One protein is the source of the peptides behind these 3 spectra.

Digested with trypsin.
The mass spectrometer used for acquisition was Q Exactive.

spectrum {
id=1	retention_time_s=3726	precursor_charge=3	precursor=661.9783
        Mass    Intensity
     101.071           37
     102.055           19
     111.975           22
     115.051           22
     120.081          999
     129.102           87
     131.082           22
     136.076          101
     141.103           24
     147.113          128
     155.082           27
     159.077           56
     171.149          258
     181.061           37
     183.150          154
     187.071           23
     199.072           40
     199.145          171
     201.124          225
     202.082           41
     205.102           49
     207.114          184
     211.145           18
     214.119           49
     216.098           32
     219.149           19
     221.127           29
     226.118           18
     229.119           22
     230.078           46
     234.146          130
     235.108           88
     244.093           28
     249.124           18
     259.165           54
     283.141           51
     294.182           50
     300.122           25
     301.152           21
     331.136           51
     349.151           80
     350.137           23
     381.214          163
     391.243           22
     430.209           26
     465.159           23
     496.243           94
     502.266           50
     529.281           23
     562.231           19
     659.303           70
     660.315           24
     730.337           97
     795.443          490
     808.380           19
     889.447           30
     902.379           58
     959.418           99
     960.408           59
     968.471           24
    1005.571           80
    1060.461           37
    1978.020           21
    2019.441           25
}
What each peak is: int GG (115.051) | imm F (120.081) | y1-H2O (129.102) | int TG-CO (131.082) | imm Y (136.076) | y1 (147.113) | int TG (159.077) | a2 (171.149) | int DA (187.071) | b2 (199.145) | int NS (202.082) | int SF-CO (207.114) | int VN (214.119) | int TGG (216.098) | int FT-CO (221.127) | int GGD (230.078) | y2 (234.146) | int SF (235.108) | int GDA (244.093) | int FT (249.124) | int VNS-H2O (283.141) | int VNS (301.152) | int NSF (349.151) | int DAY (350.137) | y3 (381.214) | int DAYD (465.159) | y4 (496.243) | y5 (659.303) | y6 (730.337) | y8 (902.379) | y9 (959.418) | y10 (1060.461)
Hits:
  VVVNSFMFTGGDAYDFSK [very strong, 99%]

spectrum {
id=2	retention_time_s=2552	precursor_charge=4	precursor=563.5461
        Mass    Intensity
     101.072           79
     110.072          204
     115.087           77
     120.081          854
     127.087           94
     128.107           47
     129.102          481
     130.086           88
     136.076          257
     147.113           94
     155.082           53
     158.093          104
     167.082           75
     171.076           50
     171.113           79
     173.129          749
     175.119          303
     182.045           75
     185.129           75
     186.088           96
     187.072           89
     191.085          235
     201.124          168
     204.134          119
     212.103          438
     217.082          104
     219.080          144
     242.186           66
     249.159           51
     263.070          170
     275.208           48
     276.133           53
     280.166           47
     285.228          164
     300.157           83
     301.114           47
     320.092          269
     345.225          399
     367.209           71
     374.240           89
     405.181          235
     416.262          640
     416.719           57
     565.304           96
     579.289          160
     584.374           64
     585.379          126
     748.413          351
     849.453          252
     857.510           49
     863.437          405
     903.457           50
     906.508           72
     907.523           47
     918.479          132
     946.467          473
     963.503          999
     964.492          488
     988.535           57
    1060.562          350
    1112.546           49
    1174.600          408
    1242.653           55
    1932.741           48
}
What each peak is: imm Q (101.072) | imm H (110.072) | imm F (120.081) | y1-NH3 (158.093) | int GI (171.113) | y1 (175.119) | int AI (185.129) | int GQ (186.088) | int NP (212.103) | int TD (217.082) | int QF (276.133) | a3 (285.228) | int AID (300.157) | int DGQ (301.114) | y3 (345.225) | y4 (416.262) | b8-NH3²⁺ (416.719) | b11-NH3²⁺ (579.289) | y7 (748.413) | b8 (849.453) | y8 (863.437) | y17-H2O²⁺ (903.457) | b9-NH3 (946.467) | b9 (963.503) | y9 (964.492) | b10 (1060.562) | b11 (1174.600)
Hits:
  KAIDHGINNPNITDGQFAGLR [very strong, 99%]

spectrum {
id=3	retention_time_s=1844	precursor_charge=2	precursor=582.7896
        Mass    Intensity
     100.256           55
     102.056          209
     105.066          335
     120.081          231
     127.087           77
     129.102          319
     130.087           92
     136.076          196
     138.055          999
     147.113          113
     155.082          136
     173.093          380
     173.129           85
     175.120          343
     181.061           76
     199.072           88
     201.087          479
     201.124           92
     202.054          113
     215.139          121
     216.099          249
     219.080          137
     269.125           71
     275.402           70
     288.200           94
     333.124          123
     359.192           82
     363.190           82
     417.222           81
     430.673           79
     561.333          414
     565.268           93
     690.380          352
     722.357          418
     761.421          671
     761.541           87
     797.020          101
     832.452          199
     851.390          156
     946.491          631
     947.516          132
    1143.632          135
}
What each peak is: imm E (102.056) | b2-CH4SO (155.082) | y1 (175.120) | b2 (219.080) | b3-CH4SO (269.125) | y2 (288.200) | b3 (333.124) | y5 (561.333) | y6 (690.380) | y7 (761.421) | y8 (832.452) | y9 (946.491)
Hits:
  AM[Oxidation]NAAESVSIR [very strong, 99%]

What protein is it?
5'-nucleotidase (TPE_0395, S6A2R0, Treponema pedis).

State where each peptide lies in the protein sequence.
KAIDHGINNPNITDGQFAGLR (464-484), VVVNSFMFTGGDAYDFSK (516-533), AMNAAESVSIR (534-544).

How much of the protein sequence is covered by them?
Sequence coverage is 9% (50 of 570 residues).